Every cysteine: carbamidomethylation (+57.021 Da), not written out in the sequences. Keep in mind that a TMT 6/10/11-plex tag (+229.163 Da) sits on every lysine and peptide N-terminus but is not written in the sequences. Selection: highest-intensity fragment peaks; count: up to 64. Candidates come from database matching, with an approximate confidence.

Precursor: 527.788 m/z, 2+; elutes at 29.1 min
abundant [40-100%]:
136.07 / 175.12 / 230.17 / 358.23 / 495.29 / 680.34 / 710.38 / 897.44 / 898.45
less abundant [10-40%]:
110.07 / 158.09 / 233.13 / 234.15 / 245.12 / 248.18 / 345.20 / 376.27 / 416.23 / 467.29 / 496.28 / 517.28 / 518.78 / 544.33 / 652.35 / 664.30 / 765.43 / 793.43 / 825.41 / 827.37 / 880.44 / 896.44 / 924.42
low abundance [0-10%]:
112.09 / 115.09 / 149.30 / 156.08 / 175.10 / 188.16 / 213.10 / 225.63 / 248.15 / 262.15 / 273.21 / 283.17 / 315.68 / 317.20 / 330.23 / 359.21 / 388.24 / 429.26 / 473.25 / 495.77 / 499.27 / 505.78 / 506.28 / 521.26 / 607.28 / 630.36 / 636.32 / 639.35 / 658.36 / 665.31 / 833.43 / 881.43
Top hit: DATYLSR
Chance of being right: 98%
Calculated monoisotopic mass: 1053.5658 Da
Share of listed intensity explained: 47%
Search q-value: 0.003
Protein: Small subunit processome component 20 homolog (Utp20, Q5XG71)
Location: 511-517
Fragment matches: 175.12 y(1); 262.15 y(2); 639.35 y(5); 710.38 y(6); 345.20 b(1); 416.23 b(2); 517.28 b(3); 680.34 b(4); 793.43 b(5); 158.09 y(1)-NH3; 245.12 y(2)-NH3; 499.27 b(3)-H2O; 317.20 a(1); 388.24 a(2); 652.35 a(4); 765.43 a(5); 518.78 parent-H2O++; 112.09 imm R-NH3; 136.07 imm Y; 230.17 tag ion
Probably mixed in: QHYPYGGPYDR, charge 3, m/z 527.93; its peaks: 495.29 b(2); 607.28 y(5); 664.30 y(6); 827.37 y(7); 924.42 y(8)

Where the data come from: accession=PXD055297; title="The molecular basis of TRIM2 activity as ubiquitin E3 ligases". Organisms in this study: Homo sapiens and Mus musculus. Sample details: method: TMT isobaric labelling, high pH reversed-phase fractionation, nanoLC-MS/MS DDA; fraction: fraction 7. The protease used was trypsin. Fragmented using HCD.